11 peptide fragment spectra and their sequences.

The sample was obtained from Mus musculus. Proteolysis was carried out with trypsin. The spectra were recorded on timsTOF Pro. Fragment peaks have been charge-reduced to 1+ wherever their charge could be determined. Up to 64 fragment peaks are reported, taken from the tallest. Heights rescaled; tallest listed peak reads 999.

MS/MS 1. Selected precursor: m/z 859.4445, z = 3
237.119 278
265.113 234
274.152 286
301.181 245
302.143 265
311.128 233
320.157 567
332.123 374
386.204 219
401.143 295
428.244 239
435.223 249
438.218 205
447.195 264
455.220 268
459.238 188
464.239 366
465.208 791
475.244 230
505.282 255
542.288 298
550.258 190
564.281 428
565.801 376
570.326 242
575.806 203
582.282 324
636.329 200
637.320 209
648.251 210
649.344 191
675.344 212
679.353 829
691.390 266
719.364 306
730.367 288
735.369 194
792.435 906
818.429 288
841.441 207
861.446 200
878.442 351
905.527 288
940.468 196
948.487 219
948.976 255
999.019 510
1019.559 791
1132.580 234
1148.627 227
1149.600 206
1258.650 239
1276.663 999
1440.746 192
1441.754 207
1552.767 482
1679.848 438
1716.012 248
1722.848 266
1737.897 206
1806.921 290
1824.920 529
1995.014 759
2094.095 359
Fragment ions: 542.288 y4 | 679.353 y5 +H | 792.435 y6 +L | 905.527 y7 +I | 1019.559 y9 +GG | 1148.627 y10 +E | 1276.663 y12 +GA | 1737.897 y16 | 1824.920 y17 +S | 948.487 y18²⁺ +A | 1995.014 y19 +V | 2094.095 y20 +V | 320.157 b3 +FAT | 582.282 b5 +YV | 565.801 y10-H2O²⁺ | 1258.650 y12-H2O | 1806.921 y17-H2O | 465.208 b4-H2O | 564.281 b5-H2O | 878.442 b9-H2O | 386.204 internal SGLQ | 435.223 internal ATYV
Likeliest peptide: FATYVVASGLQYGAEGGILHTFFK (very high, 99%)
Mods: none; Calculated mass: 2575.3111 Da; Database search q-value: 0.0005

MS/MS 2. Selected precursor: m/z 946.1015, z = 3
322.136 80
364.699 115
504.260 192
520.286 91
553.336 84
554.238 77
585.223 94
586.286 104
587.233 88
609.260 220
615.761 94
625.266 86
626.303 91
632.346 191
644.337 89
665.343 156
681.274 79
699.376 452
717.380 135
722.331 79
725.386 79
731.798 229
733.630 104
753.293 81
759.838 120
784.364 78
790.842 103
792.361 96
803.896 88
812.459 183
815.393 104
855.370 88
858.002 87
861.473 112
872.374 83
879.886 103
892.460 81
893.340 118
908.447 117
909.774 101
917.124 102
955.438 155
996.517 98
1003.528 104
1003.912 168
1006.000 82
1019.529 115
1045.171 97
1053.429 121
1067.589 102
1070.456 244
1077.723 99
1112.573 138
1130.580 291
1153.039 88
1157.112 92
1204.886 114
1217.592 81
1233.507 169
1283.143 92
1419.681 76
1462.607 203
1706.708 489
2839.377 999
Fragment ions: 632.346 y5 | 792.361 y6 +C[Carbamidomethyl] | 955.438 y7 +Y | 1070.456 y8 +D | 1233.507 y9 +Y | 1462.607 y11 +ND | 731.798 y11²⁺ | 1706.708 y13 +PF | 1003.912 y16²⁺ +GDQ | 717.380 b6 | 1130.580 b10 | 1053.429 y8-NH3 | 699.376 b6-H2O | 812.459 b7-H2O | 1112.573 b10-H2O
Likeliest peptide: IIEM[Oxidation]ITIGDQPFNDYDYC[Carbamidomethyl]NTELR (high, 90%)
Mods: oxidation on M4 and carbamidomethylation on C18; Calculated mass: 2835.2731 Da; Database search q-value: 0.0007

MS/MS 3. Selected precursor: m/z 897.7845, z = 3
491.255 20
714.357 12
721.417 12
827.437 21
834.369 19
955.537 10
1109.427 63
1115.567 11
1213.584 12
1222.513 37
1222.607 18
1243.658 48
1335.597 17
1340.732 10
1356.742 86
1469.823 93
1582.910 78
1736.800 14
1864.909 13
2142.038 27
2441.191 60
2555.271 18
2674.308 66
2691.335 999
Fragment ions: 491.255 y4 | 834.369 y7 +NND | 1109.427 y9 +C[Carbamidomethyl]D | 1222.513 y10 +I | 1335.597 y11 +L | 1736.800 y14 +C[Carbamidomethyl]KI | 1864.909 y15 +K | 2441.191 y20 | 714.357 b6 | 827.437 b7 +L | 955.537 b8 +K | 1115.567 b9 +C[Carbamidomethyl] | 1243.658 b10 +K | 1356.742 b11 +I | 1469.823 b12 +L | 1582.910 b13 +I | 2691.335 prec
Likeliest peptide: HLNSVYLKC[Carbamidomethyl]KILIC[Carbamidomethyl]DNNDQTSR (very high, 99%)
Mods: carbamidomethylation on C9 and carbamidomethylation on C14; Calculated mass: 2690.3269 Da; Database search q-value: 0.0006

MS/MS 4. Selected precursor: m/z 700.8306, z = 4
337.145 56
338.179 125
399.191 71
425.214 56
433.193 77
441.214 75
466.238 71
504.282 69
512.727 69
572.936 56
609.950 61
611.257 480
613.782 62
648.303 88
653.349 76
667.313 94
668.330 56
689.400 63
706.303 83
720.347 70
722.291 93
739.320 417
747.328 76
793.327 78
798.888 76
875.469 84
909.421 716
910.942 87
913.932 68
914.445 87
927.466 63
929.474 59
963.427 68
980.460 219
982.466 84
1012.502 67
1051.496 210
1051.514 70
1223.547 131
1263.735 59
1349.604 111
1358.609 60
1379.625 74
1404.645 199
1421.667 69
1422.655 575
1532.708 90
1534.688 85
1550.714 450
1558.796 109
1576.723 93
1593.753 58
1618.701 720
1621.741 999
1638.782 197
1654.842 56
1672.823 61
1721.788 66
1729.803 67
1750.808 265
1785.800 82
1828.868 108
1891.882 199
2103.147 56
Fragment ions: 611.257 y4 | 739.320 y5 +Q | 909.421 y7 +VA | 980.460 y8 +A | 1051.496 y9 +A | 338.179 b3 +TVH | 466.238 b4 +Q | 667.313 b6 +NS | 927.466 b8 +IF | 441.214 b11³⁺ +HC[Carbamidomethyl]P | 1422.655 b12 +T | 1550.714 b13 +Q | 1621.741 b14 +A | 1891.882 b17 +QAA | 722.291 y5-NH3 | 793.327 y6-NH3 | 963.427 y8-NH3 | 1223.547 y21-NH3²⁺ | 1404.645 b12-H2O | 1532.708 b13-H2O | 1593.753 a14
Likeliest peptide: TVHQNSIFHC[Carbamidomethyl]PTQAQAAVAQC[Carbamidomethyl]FER (very high, 99%)
Mods: carbamidomethylation on C10 and carbamidomethylation on C21; Calculated mass: 2799.2970 Da; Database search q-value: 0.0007

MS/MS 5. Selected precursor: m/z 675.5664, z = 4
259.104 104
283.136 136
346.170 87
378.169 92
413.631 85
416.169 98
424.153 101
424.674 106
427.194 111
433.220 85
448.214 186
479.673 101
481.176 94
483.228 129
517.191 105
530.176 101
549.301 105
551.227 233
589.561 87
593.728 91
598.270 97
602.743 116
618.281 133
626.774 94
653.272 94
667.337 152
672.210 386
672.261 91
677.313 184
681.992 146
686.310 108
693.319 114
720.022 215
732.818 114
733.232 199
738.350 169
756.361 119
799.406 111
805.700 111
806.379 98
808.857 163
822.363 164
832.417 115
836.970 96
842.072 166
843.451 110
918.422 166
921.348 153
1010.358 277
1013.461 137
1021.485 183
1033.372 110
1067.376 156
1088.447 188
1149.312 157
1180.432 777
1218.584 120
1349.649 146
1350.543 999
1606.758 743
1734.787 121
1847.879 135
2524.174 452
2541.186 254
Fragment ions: 1218.584 y9 | 738.350 y11²⁺ +EQ | 1606.758 y12 +M | 1734.787 y13 +Q | 1847.879 y14 +L | 1021.485 y16²⁺ +GH | 2541.186 y20 | 416.169 b4 | 677.313 b12²⁺ | 686.310 y5-NH3 | 799.406 y6-NH3 | 2524.174 y20-NH3 | 732.818 b13-NH3²⁺
Likeliest peptide: ASQEEIGHLQMEQC[Carbamidomethyl]ELLEDQRR (high, 90%)
Mods: carbamidomethylation on C14; Calculated mass: 2698.2439 Da; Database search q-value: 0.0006

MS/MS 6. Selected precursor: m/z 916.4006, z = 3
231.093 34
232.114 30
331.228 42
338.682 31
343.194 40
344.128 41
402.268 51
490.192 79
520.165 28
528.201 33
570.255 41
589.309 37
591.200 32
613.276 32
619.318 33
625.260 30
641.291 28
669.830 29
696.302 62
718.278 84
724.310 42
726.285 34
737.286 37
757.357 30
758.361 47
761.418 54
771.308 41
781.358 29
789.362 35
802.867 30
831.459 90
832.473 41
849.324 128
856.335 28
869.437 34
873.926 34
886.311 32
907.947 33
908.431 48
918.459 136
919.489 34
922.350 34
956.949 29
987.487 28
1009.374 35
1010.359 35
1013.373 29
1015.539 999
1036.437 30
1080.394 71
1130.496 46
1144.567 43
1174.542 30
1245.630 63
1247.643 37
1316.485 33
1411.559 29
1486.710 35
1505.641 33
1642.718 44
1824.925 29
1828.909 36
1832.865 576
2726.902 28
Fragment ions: 331.228 y3 +AIK | 402.268 y4 +A | 831.459 y9 | 1015.539 y11 +PS | 1144.567 y12 +E | 1245.630 y13 +T | 490.192 b4 | 718.278 b6 +PM | 849.324 b7 +M | 1009.374 b8 +C[Carbamidomethyl] | 1080.394 b9 +A | 343.194 y7-H2O²⁺ | 1486.710 y15-H2O | 344.128 b3-H2O | 520.165 internal PMMC[Carbamidomethyl] | 591.200 internal PMMC[Carbamidomethyl]A
Likeliest peptide: MTEQPMMC[Carbamidomethyl]AYC[Carbamidomethyl]VTEPSAGSDVAAIK (high, 90%)
Mods: carbamidomethylation on C8 and carbamidomethylation on C11; Calculated mass: 2746.1781 Da; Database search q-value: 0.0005

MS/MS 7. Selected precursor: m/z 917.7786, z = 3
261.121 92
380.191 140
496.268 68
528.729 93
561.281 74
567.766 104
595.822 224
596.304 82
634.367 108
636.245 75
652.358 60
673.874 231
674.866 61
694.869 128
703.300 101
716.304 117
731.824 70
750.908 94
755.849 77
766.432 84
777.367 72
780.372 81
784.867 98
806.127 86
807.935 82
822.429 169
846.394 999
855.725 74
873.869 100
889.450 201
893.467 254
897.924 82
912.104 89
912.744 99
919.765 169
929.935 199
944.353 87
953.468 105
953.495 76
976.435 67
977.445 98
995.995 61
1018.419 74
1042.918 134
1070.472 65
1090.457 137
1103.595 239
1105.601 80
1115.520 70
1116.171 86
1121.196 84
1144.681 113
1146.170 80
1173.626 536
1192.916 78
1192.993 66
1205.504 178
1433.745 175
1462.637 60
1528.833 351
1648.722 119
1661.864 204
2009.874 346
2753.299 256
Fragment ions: 846.394 y8 | 1090.457 y10 +DE | 1205.504 y11 +D | 703.300 y13²⁺ +SL | 1462.637 y14 +G | 731.824 y14²⁺ | 1648.722 y16 +SV | 929.935 y18²⁺ +PL | 634.367 b6 | 822.429 b8 +GM | 893.467 b9 +A | 1103.595 b11 +PL | 595.822 b12²⁺ +S | 673.874 b14²⁺ +VG | 1433.745 b15 +S | 1661.864 b17 +LD | 953.468 b19²⁺ +DE | 1173.626 b12-NH3 | 1528.833 b16-H2O | 912.104 prec-NH3³⁺
Likeliest peptide: LGQHVVGMAPLSVGSLDDEPGGETETR (high, 90%)
Mods: none; Calculated mass: 2750.3181 Da; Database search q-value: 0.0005

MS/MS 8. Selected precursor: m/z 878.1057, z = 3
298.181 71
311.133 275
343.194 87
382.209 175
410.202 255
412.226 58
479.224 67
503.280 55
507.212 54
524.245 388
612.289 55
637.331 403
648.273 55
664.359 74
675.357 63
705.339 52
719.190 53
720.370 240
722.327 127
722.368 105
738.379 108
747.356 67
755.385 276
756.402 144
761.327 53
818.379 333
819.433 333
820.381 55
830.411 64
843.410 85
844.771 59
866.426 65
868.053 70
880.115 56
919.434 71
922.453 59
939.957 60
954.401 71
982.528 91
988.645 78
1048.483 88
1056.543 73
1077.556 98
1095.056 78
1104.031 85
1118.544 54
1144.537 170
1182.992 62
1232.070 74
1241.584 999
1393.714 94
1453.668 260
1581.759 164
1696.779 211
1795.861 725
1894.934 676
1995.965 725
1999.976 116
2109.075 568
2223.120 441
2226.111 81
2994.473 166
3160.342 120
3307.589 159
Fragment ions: 818.379 y7 | 919.434 y8 +T | 1144.537 y11 +PAG | 1241.584 y12 +P | 1453.668 y14 +PD | 1581.759 y15 +K | 1696.779 y16 +D | 1795.861 y17 +V | 1894.934 y18 +V | 1995.965 y19 +T | 2109.075 y20 +L | 2223.120 y21 +N | 311.133 b3 +[Gln->pyro-Glu]-QAQ | 410.202 b4 +V | 524.245 b5 +N | 637.331 b6 +L | 738.379 b7 +T | 612.289 y12-H2O²⁺ | 507.212 b5-NH3 | 720.370 b7-H2O | 819.433 b8-H2O | 382.209 a4 | 343.194 internal VDK
Likeliest peptide: [Gln->pyro-Glu]-QAQVNLTVVDKPDPPAGTPC[Carbamidomethyl]ASDIR (very high, 99%)
Mods: cyclisation to pyroglutamate on the N-terminus and carbamidomethylation on C20; Calculated mass: 2631.2963 Da; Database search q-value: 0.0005

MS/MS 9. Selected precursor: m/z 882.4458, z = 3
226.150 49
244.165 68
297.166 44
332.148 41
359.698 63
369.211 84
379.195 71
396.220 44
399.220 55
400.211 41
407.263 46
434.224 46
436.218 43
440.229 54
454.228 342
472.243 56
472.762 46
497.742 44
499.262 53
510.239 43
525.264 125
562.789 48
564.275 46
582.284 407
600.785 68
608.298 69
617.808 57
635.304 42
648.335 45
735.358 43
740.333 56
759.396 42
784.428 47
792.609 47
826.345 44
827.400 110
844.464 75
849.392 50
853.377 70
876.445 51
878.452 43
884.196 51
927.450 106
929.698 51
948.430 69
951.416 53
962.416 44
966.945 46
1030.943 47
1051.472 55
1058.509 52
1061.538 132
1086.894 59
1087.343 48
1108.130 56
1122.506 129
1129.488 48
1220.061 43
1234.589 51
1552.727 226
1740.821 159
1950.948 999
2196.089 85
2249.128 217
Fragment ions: 497.742 y9²⁺ | 648.335 y12²⁺ +TTV | 1552.727 y14 +PC[Carbamidomethyl] | 827.400 y15²⁺ +T | 1740.821 y16 +S | 927.450 y17²⁺ +I | 1950.948 y18 +P | 2249.128 y22 | 454.228 b5 | 525.264 b6 +A | 582.284 b7 +G | 379.195 b4-H2O | 436.218 b5-H2O | 564.275 b7-H2O | 876.445 prec-H2O³⁺
Likeliest peptide: [Gln->pyro-Glu]-QATLGAGLPISTPC[Carbamidomethyl]TTVNKVC[Carbamidomethyl]ASGMK (high, 90%)
Mods: cyclisation to pyroglutamate on the N-terminus, carbamidomethylation on C14 and carbamidomethylation on C21; Calculated mass: 2644.3023 Da; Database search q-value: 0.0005

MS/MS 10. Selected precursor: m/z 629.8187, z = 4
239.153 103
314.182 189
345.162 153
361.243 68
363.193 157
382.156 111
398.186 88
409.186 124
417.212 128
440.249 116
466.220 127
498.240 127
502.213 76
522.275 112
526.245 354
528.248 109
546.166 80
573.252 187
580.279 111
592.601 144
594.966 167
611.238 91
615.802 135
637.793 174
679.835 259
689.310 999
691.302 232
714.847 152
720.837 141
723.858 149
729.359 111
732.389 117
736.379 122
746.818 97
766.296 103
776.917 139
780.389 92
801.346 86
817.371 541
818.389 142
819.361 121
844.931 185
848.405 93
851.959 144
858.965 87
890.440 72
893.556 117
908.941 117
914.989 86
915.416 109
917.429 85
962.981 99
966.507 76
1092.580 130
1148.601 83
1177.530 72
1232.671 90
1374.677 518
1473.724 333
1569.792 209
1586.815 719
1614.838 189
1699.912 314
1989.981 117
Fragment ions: 526.245 y4 | 689.310 y5 +Y | 345.162 y5²⁺ | 817.371 y6 +Q | 409.186 y6²⁺ | 522.275 y8²⁺ +LL | 314.182 b3 +AKN | 615.802 b11²⁺ | 1374.677 b13 +SG | 1473.724 b14 +V | 1586.815 b15 +L | 1699.912 b16 +L | 580.279 b5-NH3 | 890.440 b8-NH3 | 1569.792 b15-NH3 | 398.186 internal NPW
Likeliest peptide: AKNPWPNVDAHSGVLLQYYGMR (high, 90%)
Mods: none; Calculated mass: 2515.2430 Da; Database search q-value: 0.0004

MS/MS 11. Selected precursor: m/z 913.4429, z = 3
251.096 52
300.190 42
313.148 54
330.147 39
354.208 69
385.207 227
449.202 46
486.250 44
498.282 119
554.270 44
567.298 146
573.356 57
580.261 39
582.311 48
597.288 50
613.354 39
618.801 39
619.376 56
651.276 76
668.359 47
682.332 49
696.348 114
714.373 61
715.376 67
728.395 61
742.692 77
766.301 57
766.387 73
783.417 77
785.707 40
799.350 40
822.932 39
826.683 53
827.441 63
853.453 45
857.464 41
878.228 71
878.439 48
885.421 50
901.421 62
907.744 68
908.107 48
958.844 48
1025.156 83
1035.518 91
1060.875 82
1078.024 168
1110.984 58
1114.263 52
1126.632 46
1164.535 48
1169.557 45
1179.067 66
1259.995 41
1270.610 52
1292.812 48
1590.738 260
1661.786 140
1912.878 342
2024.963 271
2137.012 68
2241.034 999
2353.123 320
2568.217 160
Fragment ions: 567.298 y4 | 1164.535 y9 | 1590.738 y13 | 1661.786 y14 +A | 2024.963 y17 +LSY | 2241.034 y19 +SE | 2568.217 y22 +DVL | 385.207 b4 | 714.373 b7 +LSE | 827.441 b8 +L | 2137.012 y18-NH3 | 696.348 b7-H2O | 300.190 internal VLS | 330.147 internal PMT
Likeliest peptide: AVDVLSELSYAPMTPDHFPTLFC[Carbamidomethyl]K (high, 90%)
Mods: carbamidomethylation on C23; Calculated mass: 2737.3132 Da; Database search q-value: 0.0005